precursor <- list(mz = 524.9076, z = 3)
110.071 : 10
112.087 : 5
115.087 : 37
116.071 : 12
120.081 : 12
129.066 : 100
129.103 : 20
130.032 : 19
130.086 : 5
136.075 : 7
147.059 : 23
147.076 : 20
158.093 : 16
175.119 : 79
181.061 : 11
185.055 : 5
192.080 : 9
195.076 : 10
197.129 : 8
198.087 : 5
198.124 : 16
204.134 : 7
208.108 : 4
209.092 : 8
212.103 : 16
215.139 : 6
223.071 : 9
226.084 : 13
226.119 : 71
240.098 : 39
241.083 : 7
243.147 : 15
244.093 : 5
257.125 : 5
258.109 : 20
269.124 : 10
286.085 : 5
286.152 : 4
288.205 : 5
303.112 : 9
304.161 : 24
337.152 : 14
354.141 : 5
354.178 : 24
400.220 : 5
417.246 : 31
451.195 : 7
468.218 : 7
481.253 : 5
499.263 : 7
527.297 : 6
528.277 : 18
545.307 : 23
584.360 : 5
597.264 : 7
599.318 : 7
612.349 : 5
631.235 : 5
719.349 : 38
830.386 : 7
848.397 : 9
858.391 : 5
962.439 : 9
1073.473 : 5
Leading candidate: EQPQQNEC(pam)QLER - fairly confident
PTMs: propionamide on C8
Theoretical neutral mass: 1571.6998 Da
Matched intensity: 41%
Cleavages seen: 8 of 11
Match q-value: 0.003
Neutral mass: 1571.701 Da
Order not shown by the fragments: E1-Q2, P3-Q5
Peak annotations: 112.087 = Imm-R-NH3 | 158.093 = y1-NH3 | 175.119 = y1 | 240.098 = b2-H2O | 241.083 = b2-NH3 | 258.109 = b2 | 286.152 = y2-H2O | 304.161 = y2 | 337.152 = b3-H2O | 354.178 = internal QPQ | 400.220 = y3-NH3 | 417.246 = y3 | 468.218 = internal PQQN | 527.297 = y4-H2O | 528.277 = y4-NH3 | 545.307 = y4 | 597.264 = internal PQQNE | 719.349 = y5 | 830.386 = y6-H2O | 848.397 = y6 | 962.439 = y7 | 1073.473 = y8-NH3

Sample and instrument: Cleavage enzyme: trypsin. The experiment used HCD for fragmentation.